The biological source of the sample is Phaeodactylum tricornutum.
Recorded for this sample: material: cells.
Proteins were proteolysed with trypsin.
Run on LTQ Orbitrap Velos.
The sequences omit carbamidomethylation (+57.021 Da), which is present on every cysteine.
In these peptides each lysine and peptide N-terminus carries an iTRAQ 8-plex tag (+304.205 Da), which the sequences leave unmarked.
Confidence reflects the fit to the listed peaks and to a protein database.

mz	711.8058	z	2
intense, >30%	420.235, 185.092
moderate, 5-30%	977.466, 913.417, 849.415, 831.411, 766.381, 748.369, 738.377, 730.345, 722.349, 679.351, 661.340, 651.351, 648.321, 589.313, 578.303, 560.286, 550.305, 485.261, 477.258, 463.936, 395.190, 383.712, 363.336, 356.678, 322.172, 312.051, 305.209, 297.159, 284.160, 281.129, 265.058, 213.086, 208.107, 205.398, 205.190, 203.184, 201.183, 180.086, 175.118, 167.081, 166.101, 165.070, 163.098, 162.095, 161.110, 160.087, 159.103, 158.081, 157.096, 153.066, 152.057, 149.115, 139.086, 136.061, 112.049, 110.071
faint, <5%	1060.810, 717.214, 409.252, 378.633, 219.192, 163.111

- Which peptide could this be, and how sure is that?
  - DGTTSM(+15.99)QVS(+79.97)P 0.99

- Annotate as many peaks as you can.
  185.092 is y2-H3PO4, 420.235 is b1, 766.381 is b5, 284.160 is y3-H3PO4, 748.369 is b5-H2O, 477.258 is b2, 679.351 is b4, 849.415 is b6-CH4SO, 578.303 is b3, 265.058 is y2-H2O, 661.340 is b4-H2O, 550.305 is a3, 913.417 is b6, 651.351 is a4, 305.209 is tag ion

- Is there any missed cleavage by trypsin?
  Missed sites: 0.

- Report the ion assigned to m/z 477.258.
  m/z 477.258, ion b2, the first 2 residues (DG), charge 1+.

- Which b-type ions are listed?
  b1, b2, b3, b4, b5 and b6.